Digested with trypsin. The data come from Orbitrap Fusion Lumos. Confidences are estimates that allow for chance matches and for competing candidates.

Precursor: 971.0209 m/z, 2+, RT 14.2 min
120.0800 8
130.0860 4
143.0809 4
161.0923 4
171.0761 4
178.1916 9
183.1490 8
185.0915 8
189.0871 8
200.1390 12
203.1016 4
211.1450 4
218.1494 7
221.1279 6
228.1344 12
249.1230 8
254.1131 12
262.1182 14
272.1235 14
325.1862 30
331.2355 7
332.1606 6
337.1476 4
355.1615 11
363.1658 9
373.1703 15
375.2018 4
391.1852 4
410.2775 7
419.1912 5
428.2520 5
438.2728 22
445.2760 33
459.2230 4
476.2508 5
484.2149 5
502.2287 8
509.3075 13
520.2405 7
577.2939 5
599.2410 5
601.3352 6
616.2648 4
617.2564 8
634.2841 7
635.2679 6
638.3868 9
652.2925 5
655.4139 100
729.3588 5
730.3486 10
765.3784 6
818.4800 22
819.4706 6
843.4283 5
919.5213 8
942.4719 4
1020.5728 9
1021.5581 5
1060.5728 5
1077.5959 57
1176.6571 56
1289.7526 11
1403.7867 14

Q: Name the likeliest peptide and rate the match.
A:
  TSTTFNIVGTTYPINLAK (99%)

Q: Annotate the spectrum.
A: 655.4139 = y6+ | 1077.5959 = y10+ | 1176.6571 = y11+ | 445.2760 = y4+ | 325.1862 = PIN internal | 818.4800 = y7+ | 438.2728 = PINL internal | 373.1703 = b4-H2O+ | 262.1182 = FN internal | 1403.7867 = y13+ | 272.1235 = b3-H2O+ | 509.3075 = PINLA internal | 228.1344 = NI internal | 200.1390 = y2-H2O+ | 1289.7526 = y12+ | 638.3868 = y6-NH3+ | 1020.5728 = y9+ | 363.1658 = TFN internal | 185.0915 = TT-H2O internal | 189.0871 = b2+ | 249.1230 = TF internal | 120.0800 = imm(F) | 919.5213 = y8+ | 183.1490 = PI-CO internal | 218.1494 = y2+ | 520.2405 = b5-H2O+ | 634.2841 = b6-H2O+ | 331.2355 = y3+ | 635.2679 = b6-NH3+ | 221.1279 = TF-CO internal | 765.3784 = b7+ | 652.2925 = b6+ | 1060.5728 = y10-NH3+ | 476.2508 = TFNI internal | 428.2520 = y4-NH3+ | 130.0860 = y1-NH3+ | 171.0761 = b2-H2O+ | 161.0923 = a2+ | 375.2018 = FNI internal | 203.1016 = TT internal | 211.1450 = PI internal | 391.1852 = b4+

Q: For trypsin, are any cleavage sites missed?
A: None.

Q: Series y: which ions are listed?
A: y2, y3, y4, y6, y7, y8, y9, y10, y11, y12 and y13.

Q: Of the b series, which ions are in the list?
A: b2, b4, b6 and b7.